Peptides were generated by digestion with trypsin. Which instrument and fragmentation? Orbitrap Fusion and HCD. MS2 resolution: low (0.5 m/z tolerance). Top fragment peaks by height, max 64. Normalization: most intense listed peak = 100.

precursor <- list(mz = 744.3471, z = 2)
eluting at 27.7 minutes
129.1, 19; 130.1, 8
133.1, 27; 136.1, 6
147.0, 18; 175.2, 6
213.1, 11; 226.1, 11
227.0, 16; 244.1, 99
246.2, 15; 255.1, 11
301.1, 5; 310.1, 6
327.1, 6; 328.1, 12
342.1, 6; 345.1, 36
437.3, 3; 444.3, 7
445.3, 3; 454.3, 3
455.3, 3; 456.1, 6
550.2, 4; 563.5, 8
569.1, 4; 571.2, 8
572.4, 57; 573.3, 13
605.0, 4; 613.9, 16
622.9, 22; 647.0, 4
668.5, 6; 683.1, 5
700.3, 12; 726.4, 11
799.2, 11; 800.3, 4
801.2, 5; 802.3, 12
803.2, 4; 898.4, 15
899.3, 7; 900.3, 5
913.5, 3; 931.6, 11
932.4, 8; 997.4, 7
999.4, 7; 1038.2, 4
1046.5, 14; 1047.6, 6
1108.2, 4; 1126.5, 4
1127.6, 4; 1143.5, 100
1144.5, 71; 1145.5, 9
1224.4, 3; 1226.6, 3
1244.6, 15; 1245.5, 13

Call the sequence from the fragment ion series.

For the precursor at m/z 744.3471 in charge state 2+, the neutral mass is 1486.680 Da.

From a start of water plus a proton (19.018), the y ions read from the C-terminal end:
y1 147.0: +128.0 = K/Q
y2 246.2: +99.2 = V
y4 444.3: +198.1 = possibly P + T, or V + V (order not shown)
y5 573.3: +129.0 = E
y7 802.3: +229.0 = possibly D + N, or K/Q + T (order not shown)
y8 931.6: +129.3 = E
y9 1046.5: +114.9 = D
y10 1143.5: +97.0 = P
y11 1244.6: +101.1 = T
Difference between MH+ and the last y ion: 243.1 = possibly D + K/Q, or E + N, or G + W, or R + S (order not shown)

b fragments, read from the N-terminus, starting with one proton (1.007):
b2 244.1: +243.1 = possibly D + K/Q, or E + N, or G + W, or R + S (order not shown)
b? 800.3: +556.2 = residues left unassigned

Across the two ladders, b 800.3 to the complement of y 802.3: 113.9 = N
Across the two ladders, b 800.3 to the complement of y 573.3: 115.1 = D

Combined: [243.1]TPDENDE[198.1]V(K/Q). These steps give only the mass of each gap.

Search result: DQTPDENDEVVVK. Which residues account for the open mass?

243.1: DQ, 243.086 by calculation
198.1: VV, 198.137 by calculation
Calculated mass 1486.679 Da; observed 1486.680 Da.

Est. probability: 0.99
Matched peaks: y1-H2O = 129.1, y1 = 147.0, b2-H2O = 226.1, b2-NH3 = 227.0, b2 = 244.1, y2 = 246.2, b3-H2O = 327.1, b3-NH3 = 328.1, b3 or y3 = 345.1, y4 = 444.3, y10-H2O^2 = 563.5, y10^2 = 572.4, y5 = 573.3, y11-H2O^2 = 613.9, y11^2 = 622.9, b7 = 800.3, y7 = 802.3, y7 isotope = 803.2, b8-NH3 = 898.4, b8-NH3 isotope = 899.3, y8-H2O = 913.5, y8 = 931.6, y8 isotope = 932.4, y9 = 1046.5, y9 isotope = 1047.6, y10 = 1143.5, y10 isotope = 1144.5, b11-H2O = 1224.4, y11-H2O = 1226.6, y11 = 1244.6, y11 isotope = 1245.5